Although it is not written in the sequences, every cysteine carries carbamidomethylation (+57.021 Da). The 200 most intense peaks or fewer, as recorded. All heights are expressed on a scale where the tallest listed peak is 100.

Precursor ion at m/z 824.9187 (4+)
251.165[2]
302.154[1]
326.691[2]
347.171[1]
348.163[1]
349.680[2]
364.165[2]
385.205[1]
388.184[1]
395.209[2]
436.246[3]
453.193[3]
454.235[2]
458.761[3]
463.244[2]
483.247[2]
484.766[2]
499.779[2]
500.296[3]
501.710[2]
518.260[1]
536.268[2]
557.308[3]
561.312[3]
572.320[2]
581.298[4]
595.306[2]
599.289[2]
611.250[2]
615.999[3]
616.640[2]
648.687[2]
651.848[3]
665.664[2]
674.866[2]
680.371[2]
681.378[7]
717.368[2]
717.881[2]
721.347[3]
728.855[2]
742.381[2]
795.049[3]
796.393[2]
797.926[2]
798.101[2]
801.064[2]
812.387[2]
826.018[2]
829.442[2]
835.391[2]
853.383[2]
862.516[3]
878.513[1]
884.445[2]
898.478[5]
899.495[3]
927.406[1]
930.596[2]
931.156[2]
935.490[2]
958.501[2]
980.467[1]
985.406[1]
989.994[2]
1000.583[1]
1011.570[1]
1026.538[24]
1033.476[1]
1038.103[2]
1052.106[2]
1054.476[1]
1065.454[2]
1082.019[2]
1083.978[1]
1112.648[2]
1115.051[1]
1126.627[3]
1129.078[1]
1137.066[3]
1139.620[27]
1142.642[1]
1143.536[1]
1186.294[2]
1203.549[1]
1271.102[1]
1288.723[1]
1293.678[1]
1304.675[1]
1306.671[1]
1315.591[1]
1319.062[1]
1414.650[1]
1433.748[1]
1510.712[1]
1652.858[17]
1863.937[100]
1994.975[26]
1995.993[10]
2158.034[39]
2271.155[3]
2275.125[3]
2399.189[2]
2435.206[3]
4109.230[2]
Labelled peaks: int FAQ at 347.171; y11 3+ at 436.246; y8 2+ at 500.296; b11-H2O 2+ at 561.312; b6 at 581.298; b12 2+ at 651.848; y17 3+ at 665.664; b7 at 680.371; b13 2+ at 717.368; y13 2+ at 797.926; b22 3+ at 812.387; y7 at 862.516; b9 at 898.478; b10 at 1026.538; y9 at 1112.648; b11 at 1139.620; y11-H2O at 1288.723; b13 at 1433.748; y16 at 1863.937; y17 at 1994.975; y17 M+1 at 1995.993; y18 at 2158.034; y19 at 2271.155; y20 at 2399.189
Best hit: TATHAVVFAQLYMPDGQCHGLHSFLVQIR, probability 0.90
Modified residues: only the fixed ones
Theoretical neutral mass: 3295.6383 Da
Precursor error: +2.2 ppm
Matched intensity: 62%
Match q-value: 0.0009
Source protein: Peroxisomal acyl-coenzyme A oxidase 3 (Acox3, Q9EPL9)
Residues: 203-231
Organism: Mus musculus
Measured neutral mass: 3295.646 Da
Residues the ladder does not order: T1-V6, F8-A9, P14-G16, Q17-C18, H19-G20, S23-R29

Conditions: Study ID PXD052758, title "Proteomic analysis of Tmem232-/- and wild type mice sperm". The sample was prepared from Mus musculus. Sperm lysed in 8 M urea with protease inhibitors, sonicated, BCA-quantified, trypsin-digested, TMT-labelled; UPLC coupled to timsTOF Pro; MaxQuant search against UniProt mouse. The sample: material: sperm from caudal epididymis; time: 8 weeks old; multiplexed genotypes: Tmem232 knockout and wild type. The proteins were cleaved with trypsin. Instrument = timsTOF Pro. Peaks come from MaxQuant's processed lists, in which most multiply charged fragments are given as 1+.